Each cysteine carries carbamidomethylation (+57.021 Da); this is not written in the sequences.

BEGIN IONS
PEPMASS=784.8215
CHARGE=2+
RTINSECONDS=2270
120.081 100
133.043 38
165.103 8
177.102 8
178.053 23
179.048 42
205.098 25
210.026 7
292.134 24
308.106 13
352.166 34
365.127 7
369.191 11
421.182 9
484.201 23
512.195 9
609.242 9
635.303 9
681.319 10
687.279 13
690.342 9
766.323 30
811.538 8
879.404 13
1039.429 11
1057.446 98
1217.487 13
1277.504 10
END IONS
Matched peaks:
- immonium F, 120.08
- immonium C(cam), 133.04
- a2, 177.10
- y1, 179.05
- b2, 205.10
- y2, 292.13
- int(FC), 308.11
- b3, 352.17
- int(GFC), 365.13
- y3, 421.18
- a4, 484.20
- b4, 512.20
- b5, 609.24
- y5, 687.28
- y9-H2O, 1039.43
- y9, 1057.45
- y10, 1217.49
- b11, 1277.50
Peptide call: FGFCPMAAHEEIC
Confidence in the match: 99%
Molecular formula: C68H97N17O20S3
Precursor mass error: +1.7 ppm
Explained intensity: 79%
Bond coverage: 8 of 12
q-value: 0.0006
Protein match: Fibronectin (FN1, P02751)
Location: 458-470
Neutral mass: 1567.628 Da
Order not shown by the fragments: F1-G2, M6-A8, H9-E10

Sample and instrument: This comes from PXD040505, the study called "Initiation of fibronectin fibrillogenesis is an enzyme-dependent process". Organism of origin: Homo sapiens. Digestion was done with trypsin. Fragmentation = HCD.